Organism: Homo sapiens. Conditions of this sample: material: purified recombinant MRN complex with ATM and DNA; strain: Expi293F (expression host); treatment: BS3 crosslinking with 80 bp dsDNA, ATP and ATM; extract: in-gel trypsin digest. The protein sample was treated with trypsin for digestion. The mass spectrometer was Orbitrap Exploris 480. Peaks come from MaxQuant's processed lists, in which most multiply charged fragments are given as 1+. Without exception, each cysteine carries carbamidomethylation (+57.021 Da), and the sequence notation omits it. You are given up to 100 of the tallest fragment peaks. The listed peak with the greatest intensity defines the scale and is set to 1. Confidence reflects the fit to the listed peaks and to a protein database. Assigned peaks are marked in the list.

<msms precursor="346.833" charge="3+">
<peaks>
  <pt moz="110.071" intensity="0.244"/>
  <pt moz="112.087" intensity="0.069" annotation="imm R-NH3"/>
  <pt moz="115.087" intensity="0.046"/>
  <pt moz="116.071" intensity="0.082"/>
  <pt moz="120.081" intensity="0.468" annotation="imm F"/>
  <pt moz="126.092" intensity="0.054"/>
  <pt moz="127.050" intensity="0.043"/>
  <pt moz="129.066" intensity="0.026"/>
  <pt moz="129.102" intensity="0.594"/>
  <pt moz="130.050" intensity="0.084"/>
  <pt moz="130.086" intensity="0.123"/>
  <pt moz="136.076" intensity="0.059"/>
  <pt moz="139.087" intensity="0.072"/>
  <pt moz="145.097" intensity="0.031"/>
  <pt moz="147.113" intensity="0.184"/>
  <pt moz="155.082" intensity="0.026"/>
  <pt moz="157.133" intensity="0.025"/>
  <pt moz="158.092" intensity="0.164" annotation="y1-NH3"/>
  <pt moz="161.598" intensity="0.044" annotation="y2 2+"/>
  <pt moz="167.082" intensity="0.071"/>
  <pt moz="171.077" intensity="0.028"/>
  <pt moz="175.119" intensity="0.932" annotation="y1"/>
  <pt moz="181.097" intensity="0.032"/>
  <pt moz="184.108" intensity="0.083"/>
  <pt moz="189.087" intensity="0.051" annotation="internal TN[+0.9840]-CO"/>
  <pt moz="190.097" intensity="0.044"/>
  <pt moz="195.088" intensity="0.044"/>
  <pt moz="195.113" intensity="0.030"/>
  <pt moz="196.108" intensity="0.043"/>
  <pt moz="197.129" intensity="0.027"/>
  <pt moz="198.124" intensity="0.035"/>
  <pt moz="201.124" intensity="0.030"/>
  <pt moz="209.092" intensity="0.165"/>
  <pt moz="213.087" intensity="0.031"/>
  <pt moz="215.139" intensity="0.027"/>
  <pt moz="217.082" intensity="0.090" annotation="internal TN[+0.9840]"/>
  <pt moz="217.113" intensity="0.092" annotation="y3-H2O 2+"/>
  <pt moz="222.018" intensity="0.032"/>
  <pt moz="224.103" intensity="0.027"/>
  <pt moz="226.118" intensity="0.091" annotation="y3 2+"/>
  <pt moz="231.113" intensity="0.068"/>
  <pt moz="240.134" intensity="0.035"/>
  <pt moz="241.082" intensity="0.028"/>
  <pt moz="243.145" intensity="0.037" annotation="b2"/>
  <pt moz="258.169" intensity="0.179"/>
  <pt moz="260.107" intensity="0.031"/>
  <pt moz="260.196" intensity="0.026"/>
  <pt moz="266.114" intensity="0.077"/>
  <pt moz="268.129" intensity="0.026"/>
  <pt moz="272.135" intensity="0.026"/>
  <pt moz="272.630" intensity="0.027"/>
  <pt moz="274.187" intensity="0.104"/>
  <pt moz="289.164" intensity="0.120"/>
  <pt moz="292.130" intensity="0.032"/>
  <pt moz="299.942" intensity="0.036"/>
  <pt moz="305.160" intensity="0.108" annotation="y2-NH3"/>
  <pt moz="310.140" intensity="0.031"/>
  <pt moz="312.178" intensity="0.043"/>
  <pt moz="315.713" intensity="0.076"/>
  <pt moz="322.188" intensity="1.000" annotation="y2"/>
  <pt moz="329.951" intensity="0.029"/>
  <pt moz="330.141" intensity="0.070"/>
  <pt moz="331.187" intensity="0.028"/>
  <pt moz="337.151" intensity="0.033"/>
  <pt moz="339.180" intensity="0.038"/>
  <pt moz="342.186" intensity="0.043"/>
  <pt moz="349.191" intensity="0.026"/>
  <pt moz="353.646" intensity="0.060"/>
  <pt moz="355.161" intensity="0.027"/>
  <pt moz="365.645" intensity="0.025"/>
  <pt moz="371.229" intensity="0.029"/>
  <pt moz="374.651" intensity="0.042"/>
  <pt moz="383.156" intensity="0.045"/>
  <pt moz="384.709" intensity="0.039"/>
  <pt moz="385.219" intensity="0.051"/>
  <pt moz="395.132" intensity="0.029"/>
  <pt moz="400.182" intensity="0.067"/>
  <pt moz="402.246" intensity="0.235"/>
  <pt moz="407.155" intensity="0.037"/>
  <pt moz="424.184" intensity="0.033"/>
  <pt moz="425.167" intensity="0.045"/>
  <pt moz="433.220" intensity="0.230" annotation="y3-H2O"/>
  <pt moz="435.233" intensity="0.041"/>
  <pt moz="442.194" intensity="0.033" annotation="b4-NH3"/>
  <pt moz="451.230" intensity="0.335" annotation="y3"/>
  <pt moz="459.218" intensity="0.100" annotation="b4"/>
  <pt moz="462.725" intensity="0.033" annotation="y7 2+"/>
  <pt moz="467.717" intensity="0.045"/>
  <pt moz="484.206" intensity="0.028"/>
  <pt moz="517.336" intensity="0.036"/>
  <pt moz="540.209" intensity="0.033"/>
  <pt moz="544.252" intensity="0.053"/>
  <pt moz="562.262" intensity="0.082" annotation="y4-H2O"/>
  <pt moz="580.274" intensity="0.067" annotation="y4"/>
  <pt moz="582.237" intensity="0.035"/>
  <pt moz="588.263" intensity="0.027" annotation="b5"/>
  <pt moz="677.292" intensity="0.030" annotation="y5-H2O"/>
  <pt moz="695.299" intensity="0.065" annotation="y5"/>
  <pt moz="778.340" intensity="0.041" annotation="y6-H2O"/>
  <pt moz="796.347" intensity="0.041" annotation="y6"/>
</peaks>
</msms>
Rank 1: NKTN[+0.9840]EEFR
Estimated confidence: almost certain, 99%
Mods: deamidation on N4; Molecular formula: C43H67N13O17; Backbone bonds with an ion: 7 of 7; Precursor neutral mass: 1037.477 Da